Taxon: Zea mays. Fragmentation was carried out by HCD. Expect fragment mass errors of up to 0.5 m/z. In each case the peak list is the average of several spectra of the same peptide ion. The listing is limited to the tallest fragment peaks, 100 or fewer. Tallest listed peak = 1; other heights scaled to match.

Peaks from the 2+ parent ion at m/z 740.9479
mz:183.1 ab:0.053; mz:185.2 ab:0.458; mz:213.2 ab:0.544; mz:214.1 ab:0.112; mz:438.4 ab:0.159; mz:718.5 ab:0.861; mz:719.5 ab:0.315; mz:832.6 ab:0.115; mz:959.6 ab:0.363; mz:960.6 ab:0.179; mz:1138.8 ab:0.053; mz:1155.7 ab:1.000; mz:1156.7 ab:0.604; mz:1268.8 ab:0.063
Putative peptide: VIIPVQLPSYVPR
Estimated probability: 0.90
Modifications: none; Bonds covered: 4 of 12; Stretches of unproven order: V1-I2, P4-V5, Q6-L7, P8-R13
Peak identities:
718.5: y6
959.6: y8 +QL
1155.7: y10 +PV
1268.8: y11 +I
213.2: b2 +VI
1138.8: y10-NH3
185.2: a2
832.6: a8
719.5: y6+i
960.6: y8+i
1156.7: y10+i